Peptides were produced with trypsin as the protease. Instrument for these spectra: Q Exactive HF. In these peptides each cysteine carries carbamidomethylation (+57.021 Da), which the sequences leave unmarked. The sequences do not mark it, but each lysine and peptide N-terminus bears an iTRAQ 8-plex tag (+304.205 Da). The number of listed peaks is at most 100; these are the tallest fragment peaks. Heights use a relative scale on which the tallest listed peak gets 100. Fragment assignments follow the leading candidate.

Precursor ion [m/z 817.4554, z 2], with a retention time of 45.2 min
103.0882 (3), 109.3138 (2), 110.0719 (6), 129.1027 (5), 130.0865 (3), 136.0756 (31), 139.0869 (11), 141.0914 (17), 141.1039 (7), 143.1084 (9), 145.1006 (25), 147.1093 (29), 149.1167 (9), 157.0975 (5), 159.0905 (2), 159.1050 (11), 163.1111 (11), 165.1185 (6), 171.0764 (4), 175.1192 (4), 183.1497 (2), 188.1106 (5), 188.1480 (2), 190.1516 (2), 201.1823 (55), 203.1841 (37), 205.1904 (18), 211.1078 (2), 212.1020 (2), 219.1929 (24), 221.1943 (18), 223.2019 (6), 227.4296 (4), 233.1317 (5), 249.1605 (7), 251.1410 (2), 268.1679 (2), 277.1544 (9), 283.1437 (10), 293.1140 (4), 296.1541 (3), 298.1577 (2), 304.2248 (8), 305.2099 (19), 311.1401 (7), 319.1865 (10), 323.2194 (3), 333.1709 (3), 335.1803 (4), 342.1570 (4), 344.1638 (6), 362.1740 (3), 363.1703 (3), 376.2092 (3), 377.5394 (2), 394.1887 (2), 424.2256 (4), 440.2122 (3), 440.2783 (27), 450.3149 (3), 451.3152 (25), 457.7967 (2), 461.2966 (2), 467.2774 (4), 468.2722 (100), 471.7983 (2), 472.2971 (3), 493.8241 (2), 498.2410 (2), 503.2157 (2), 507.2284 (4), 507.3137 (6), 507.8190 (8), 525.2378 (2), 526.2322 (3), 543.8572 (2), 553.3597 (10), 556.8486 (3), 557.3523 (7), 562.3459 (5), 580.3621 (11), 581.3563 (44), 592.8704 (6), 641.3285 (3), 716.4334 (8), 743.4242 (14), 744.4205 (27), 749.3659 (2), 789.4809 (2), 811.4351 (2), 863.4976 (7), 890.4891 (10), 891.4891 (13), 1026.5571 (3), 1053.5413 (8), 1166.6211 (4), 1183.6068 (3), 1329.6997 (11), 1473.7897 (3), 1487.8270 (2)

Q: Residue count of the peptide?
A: The peptide has 7 residues.

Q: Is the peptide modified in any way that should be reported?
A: Nope.

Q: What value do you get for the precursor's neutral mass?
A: The value is 1632.896 Da, the product of (m/z − 1.00728) and 2.

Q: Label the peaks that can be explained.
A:
ion	m/z
immonium Y	136.0756
tag ion	305.2099
a1	440.2783
y1	451.3152
b1	468.2722
a2	553.3597
y2-H2O	562.3459
y2	580.3621
b2	581.3563
a3	716.4334
y3	743.4242
b3	744.4205
a4	863.4976
y4	890.4891
b4	891.4891
y5	1053.5413
y6	1166.6211
b6	1183.6068

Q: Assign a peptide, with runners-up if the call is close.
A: YIYFYEK
How sure: 0.99
Alternative assignments: none in contention

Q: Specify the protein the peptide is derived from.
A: Vacuolar protein sorting-associated protein 35 (VPS35, A0A452G510), residues 727 to 733; it is shared, with other genes numbering 1.